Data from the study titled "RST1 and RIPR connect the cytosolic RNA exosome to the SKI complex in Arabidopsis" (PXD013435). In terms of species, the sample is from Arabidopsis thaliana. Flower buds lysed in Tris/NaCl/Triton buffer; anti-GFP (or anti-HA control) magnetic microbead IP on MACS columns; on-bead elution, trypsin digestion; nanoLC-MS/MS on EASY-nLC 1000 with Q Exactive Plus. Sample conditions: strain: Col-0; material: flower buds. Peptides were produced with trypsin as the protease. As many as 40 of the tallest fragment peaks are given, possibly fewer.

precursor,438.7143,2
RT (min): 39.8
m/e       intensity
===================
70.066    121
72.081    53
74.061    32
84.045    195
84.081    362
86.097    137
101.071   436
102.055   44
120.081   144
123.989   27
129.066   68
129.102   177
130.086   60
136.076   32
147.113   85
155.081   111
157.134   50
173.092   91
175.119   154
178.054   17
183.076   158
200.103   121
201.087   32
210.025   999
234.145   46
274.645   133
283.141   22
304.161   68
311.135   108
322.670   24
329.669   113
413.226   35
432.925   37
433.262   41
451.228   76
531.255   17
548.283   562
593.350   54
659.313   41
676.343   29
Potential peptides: {"EAQPFER": "99%"}
Modifications: none | Formula: C38H57N11O13 | Theoretical neutral mass: 875.4137 Da | Share of listed intensity explained: 49% | Bonds covered: 5 of 6 | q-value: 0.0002 | Neutral mass: 875.414 Da | Residues whose order the peaks leave open: E1-A2
Interpreted peaks: y1 175.119; y2 304.161; y3 451.228; y4 548.283; y4^2 274.645; y5 676.343; b2 201.087; y4-NH3 531.255; y5-NH3 659.313; y5-H2O^2 329.669; b2-H2O 183.076; b3-H2O 311.135; a1 102.055; a2 173.092; imm. P 70.066; imm. E-H2O 84.045; imm. Q 101.071; imm. F 120.081